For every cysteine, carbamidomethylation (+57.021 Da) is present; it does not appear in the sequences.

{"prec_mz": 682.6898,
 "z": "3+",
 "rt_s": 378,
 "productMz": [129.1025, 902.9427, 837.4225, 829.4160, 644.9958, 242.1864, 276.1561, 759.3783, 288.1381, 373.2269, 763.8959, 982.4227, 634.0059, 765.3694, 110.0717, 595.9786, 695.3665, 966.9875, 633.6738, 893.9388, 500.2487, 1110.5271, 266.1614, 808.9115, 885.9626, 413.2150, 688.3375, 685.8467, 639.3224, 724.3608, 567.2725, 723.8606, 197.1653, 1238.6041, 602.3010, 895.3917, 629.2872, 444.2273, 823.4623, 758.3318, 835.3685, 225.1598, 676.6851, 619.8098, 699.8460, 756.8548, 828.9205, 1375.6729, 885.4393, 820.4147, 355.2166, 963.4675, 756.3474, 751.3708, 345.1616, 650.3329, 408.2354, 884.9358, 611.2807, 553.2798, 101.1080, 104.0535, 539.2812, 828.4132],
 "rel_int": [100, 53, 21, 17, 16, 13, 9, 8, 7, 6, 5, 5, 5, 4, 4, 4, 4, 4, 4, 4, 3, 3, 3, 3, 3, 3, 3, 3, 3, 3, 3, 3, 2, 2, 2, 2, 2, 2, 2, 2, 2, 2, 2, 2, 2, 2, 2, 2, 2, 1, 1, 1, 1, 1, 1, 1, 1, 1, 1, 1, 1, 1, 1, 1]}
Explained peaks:
- 276.1561: y2 +KE
- 413.2150: y3 +H
- 500.2487: y4 +S
- 629.2872: y5 +E
- 758.3318: y6 +E
- 895.3917: y7 +H
- 982.4227: y8 +S
- 1110.5271: y9 +K
- 1238.6041: y10 +K
- 619.8098: y10(2+)
- 1375.6729: y11 +H
- 688.3375: y11(2+)
- 723.8606: y12(2+) +A
- 759.3783: y13(2+) +A
- 808.9115: y14(2+) +V
- 837.4225: y15(2+) +G
- 902.9427: y16(2+) +M
- 602.3010: y16(3+)
- 966.9875: y17(2+) +K
- 644.9958: y17(3+)
- 242.1864: b2 +IK
- 373.2269: b3 +M
- 885.9626: b16(2+)
- 611.2807: y5-H2O
- 828.4132: y15-H2O(2+)
- 893.9388: y16-H2O(2+)
- 225.1598: b2-NH3
- 355.2166: b3-H2O
- 676.6851: parent-H2O(3+)
- 266.1614: HK internal
- 288.1381: MGV internal
- 408.2354: AAHK internal
- 101.1080: immonium K
- 104.0535: immonium M
- 110.0717: immonium H
- 724.3608: y12(2+)+i
- 828.9205: y15-H2O(2+)+i
Best match: IKMGVAAHKKSHEESHKE
Probability correct: 0.99
Theoretical neutral mass: 2045.0476 Da | Precursor error: -0.0 ppm | Intensity explained: 53% | Bonds covered: 16 of 17 | Precursor neutral mass: 2045.048 Da | Order not fixed by the main ion series: K17-E18

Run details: Species sampled: Homo sapiens. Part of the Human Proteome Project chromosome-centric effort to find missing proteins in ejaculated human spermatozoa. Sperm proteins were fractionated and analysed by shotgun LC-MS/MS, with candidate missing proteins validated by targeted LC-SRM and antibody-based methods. Fragmented using HCD.